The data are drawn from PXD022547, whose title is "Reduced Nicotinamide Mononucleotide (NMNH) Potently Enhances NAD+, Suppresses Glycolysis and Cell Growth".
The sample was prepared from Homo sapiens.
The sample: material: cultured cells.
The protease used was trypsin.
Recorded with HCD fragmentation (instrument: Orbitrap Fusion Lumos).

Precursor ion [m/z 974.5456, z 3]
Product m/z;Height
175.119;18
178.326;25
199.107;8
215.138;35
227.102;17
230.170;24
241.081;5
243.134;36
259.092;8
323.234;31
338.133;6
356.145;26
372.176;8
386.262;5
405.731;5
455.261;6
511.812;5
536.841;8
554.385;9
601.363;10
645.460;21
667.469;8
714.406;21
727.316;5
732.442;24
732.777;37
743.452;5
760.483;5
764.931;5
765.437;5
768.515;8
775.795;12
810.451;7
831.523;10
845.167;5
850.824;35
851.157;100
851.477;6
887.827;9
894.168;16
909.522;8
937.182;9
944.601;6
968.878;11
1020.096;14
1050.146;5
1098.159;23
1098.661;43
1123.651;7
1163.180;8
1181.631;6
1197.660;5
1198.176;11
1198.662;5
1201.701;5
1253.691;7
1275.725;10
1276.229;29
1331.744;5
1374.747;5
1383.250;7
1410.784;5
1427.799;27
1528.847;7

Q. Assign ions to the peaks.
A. {"175.12": "y1 +R", "645.46": "y3 +K[+229.1629]L", "323.23": "y3++", "760.48": "y4 +D", "831.52": "y5 +A", "944.60": "y6 +L", "536.84": "y7++ +Q", "1201.70": "y8 +E", "601.36": "y8++", "1427.80": "y10 +PE", "714.41": "y10++", "1528.85": "y11 +T", "764.93": "y11++", "1098.16": "y15++", "1275.73": "y18++ +PEE", "850.82": "y18+++", "243.13": "b2 +LE", "372.18": "b3 +E", "727.32": "b6 +PEE", "1181.63": "b8 +PK[+229.1629]", "743.45": "y4-NH3", "1410.78": "y10-NH3", "1331.74": "y19-NH3++", "215.14": "a2", "968.88": "precursor-NH3+++", "338.13": "internal EEP-H2O", "356.15": "internal EEP", "554.39": "internal PK[+229.1629]V", "667.47": "internal PK[+229.1629]VL", "768.52": "internal PK[+229.1629]VLT", "810.45": "internal PEEPK[+229.1629]", "909.52": "internal PEEPK[+229.1629]V", "230.17": "cleaved tag", "765.44": "y11++ isotope", "851.16": "y18+++ isotope", "1098.66": "y15++ isotope", "1276.23": "y18++ isotope"}

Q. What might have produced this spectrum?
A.
  LEEPEEPK[+229.1629]VLTPEEQLADK[+229.1629]LR - 99%